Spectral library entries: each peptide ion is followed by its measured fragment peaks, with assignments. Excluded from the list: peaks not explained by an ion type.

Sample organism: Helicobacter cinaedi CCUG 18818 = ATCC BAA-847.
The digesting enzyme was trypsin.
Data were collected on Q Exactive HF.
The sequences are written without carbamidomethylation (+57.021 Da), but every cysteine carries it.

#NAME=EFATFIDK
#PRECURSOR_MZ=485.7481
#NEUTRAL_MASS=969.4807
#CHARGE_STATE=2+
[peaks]
102.055 0.059 = a1
120.081 1.000 = imm F
129.102 0.506 = y1-H2O
130.086 0.208 = y1-NH3
145.097 0.132 = internal-AT-CO
147.113 0.448 = y1
155.081 0.081 = internal-AT-H2O
173.092 0.154 = internal-AT
191.119 0.037 = internal-FA-CO
201.124 0.048 = internal-ID-CO
219.113 0.042 = internal-FA
229.119 0.047 = internal-ID
233.165 0.164 = internal-FI-CO
244.130 0.118 = y2-H2O
245.114 0.061 = y2-NH3
249.123 0.769 = a2
259.108 0.180 = b2-H2O
261.159 0.097 = internal-FI
262.140 0.978 = y2
277.118 0.059 = b2
320.160 0.130 = a3
330.145 0.125 = b3-H2O
338.689 0.037 = y6-H2O 2+
357.214 0.037 = y3-H2O
375.224 0.493 = y3
376.186 0.059 = internal-FID
431.193 0.104 = b4-H2O
433.244 0.033 = internal-ATFI
477.232 0.022 = parent-NH3 2+
522.293 0.565 = y4
605.330 0.035 = y5-H2O
606.308 0.022 = y5-NH3
623.341 0.427 = y5
676.369 0.120 = y6-H2O
677.357 0.062 = y6-NH3
694.378 0.477 = y6
841.440 0.029 = y7
How sure: 0.99

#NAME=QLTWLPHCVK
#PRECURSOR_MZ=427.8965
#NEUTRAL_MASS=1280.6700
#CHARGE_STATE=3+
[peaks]
101.071 0.094 = a1
110.071 0.311 = imm H
129.102 0.966 = y1-H2O
130.087 0.440 = y1-NH3
147.113 0.575 = y1
159.092 0.387 = imm W
214.155 0.108 = a2
224.139 0.084 = b2-H2O
225.123 0.103 = b2-NH3
320.666 0.422 = y5 2+
325.187 0.133 = b3-H2O
377.208 0.070 = y6 2+
395.150 0.181 = internal-PHC
406.213 0.421 = y3
511.267 0.167 = b4-H2O
543.271 0.451 = y4
624.356 0.086 = b5-H2O
640.324 1.000 = y5
753.414 0.155 = y6
How sure: 0.99